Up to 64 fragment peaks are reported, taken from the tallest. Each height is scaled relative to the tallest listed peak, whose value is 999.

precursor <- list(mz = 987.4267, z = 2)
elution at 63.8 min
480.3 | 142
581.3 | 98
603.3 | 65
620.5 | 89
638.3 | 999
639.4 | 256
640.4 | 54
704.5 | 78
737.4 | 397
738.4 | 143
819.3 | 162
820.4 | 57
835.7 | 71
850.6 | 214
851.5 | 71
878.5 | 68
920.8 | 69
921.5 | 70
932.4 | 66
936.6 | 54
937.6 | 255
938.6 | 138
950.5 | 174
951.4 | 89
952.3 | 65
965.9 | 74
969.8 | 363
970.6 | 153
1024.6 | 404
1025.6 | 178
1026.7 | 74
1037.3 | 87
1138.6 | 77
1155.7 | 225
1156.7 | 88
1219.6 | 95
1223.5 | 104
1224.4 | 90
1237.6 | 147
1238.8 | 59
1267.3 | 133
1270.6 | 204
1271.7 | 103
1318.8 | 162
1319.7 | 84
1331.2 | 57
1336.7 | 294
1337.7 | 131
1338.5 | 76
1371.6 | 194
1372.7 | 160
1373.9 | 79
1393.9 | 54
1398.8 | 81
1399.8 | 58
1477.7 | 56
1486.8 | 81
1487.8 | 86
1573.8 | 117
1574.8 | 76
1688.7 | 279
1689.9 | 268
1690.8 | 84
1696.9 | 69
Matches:
1. WVDSDTDMSSLVGTSDMK, probability 99%
Mods: none
Molecular formula: C81H128N20O33S2
Precursor mass error: -0.3 ppm
Explained intensity: 76%
Cleavages seen: 14 of 17
Organism: Butyrivibrio fibrisolvens
Observed mass: 1972.839 Da
Order not fixed by the main ion series: W1-V2, S15-D16, M17-K18
Matched peaks: y4+ = 480.3; y5+ = 581.3; b5+ = 603.3; y6+ = 638.3; y6+ iso1 = 639.4; b6+ = 704.5; y7+ = 737.4; y7+ iso1 = 738.4; b7+ = 819.3; b7+ iso1 = 820.4; y8+ = 850.6; y8+ iso1 = 851.5; b8-H2O+ = 932.4; y9+ = 937.6; y9+ iso1 = 938.6; b8+ = 950.5; b8+ iso1 = 951.4; y10+ = 1024.6; y10+ iso1 = 1025.6; b9+ = 1037.3; y11-NH3+ = 1138.6; y11+ = 1155.7; y11+ iso1 = 1156.7; b11-H2O+ = 1219.6; b11+ = 1237.6; b11+ iso1 = 1238.8; y12+ = 1270.6; y12+ iso1 = 1271.7; b12+ = 1336.7; b12+ iso1 = 1337.7; y13+ = 1371.6; y13+ iso1 = 1372.7; b13+ = 1393.9; b14-NH3+ = 1477.7; y14+ = 1486.8; y14+ iso1 = 1487.8; y15+ = 1573.8; y15+ iso1 = 1574.8; y16+ = 1688.7; y16+ iso1 = 1689.9; b16+ = 1696.9

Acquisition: Recorded for this sample: medium: YCFA medium. Protease: trypsin. Spectra were acquired by CID fragmentation. Expect fragment mass errors of up to 0.5 m/z.